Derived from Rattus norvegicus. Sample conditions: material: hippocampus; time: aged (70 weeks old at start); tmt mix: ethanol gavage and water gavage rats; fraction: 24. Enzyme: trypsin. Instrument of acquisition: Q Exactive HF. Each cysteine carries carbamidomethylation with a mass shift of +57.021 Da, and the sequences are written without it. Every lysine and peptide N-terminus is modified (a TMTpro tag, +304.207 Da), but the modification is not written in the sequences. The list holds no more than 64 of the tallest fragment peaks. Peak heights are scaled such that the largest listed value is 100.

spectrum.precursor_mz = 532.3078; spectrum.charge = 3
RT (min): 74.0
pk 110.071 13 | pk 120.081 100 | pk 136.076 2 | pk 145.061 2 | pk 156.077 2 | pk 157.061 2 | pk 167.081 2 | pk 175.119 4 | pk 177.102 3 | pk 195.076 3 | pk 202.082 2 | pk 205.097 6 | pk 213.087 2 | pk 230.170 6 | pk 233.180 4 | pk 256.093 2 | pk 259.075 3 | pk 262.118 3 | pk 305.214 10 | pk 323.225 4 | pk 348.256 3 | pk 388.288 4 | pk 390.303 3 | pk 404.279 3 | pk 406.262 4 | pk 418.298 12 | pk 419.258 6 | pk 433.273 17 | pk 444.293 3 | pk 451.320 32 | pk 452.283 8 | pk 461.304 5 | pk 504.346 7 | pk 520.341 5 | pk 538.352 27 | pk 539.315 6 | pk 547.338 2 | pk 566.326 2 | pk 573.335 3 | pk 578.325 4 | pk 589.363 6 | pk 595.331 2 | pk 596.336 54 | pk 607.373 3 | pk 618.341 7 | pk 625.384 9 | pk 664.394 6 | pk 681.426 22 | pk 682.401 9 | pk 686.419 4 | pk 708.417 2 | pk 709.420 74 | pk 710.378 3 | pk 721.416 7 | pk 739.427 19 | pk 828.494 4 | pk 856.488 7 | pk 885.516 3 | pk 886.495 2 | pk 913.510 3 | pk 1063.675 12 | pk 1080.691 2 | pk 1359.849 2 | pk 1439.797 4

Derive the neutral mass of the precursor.
1593.902 Da, found by subtracting 1.00728 from the m/z and multiplying the difference by 3.

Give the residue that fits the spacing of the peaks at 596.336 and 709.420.
A residue mass of 113.084, that of leucine or isoleucine (L/I), matches the observed gap of 113.084.

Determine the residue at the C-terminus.
It is lysine (K).

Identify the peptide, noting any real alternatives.
FSGLFGGSSK
ID confidence: 99%
Next best: none in contention

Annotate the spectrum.
m/z 120.08: imm. F
m/z 145.06: int SG
m/z 177.10: int FG-CO
m/z 202.08: int GGS
m/z 205.10: int FG
m/z 262.12: int FGG
m/z 305.21: cleaved tag
m/z 451.32: y1+
m/z 452.28: b1+
m/z 520.34: y2-H2O+
m/z 538.35: y2+
m/z 539.32: b2+
m/z 578.33: b3-H2O+
m/z 596.34: b3+
m/z 607.37: y3-H2O+
m/z 625.38: y3+
m/z 664.39: y4-H2O+
m/z 681.43: a4+
m/z 682.40: y4+
m/z 709.42: b4+
m/z 721.42: y5-H2O+
m/z 739.43: y5+
m/z 828.49: a5+
m/z 856.49: b5+
m/z 885.52: a6+
m/z 886.50: y6+
m/z 913.51: b6+